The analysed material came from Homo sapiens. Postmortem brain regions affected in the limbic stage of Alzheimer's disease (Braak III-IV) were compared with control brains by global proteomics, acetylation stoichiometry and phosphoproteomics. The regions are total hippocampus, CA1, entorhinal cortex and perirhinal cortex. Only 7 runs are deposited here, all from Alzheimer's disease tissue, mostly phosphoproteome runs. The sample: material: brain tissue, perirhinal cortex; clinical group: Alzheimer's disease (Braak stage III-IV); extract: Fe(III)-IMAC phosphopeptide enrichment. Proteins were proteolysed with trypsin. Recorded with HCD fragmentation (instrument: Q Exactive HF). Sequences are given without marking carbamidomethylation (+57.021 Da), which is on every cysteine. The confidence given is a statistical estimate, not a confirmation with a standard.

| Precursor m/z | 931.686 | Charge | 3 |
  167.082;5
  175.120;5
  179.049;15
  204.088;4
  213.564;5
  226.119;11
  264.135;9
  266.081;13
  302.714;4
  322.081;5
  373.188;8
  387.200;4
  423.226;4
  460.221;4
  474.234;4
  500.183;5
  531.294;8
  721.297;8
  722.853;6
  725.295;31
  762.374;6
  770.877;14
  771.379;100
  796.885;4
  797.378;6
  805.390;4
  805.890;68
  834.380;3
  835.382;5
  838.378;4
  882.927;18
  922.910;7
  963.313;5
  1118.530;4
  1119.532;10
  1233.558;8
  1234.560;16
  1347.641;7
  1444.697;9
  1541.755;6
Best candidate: HLGS[Phospho]EDDETNDEESSTEIPQFSSC
How sure: very low
Alternative assignments: HLGSEDDETNDEES[Phospho]STEIPQFSSC - very low; HLGSEDDETNDEESS[Phospho]TEIPQFSSC - very low; HLGSEDDETNDEESST[Phospho]EIPQFSSC - very low
These differ only in where the modification sits.
Protein's organism: Homo sapiens | Measured neutral mass: 2792.036 Da
Fragment assignments under the best match: 179.049 (y1+), 266.081 (y2+), 500.183 (y4+), 725.295 (y6+), 838.378 (y7+), 963.313 (b8+)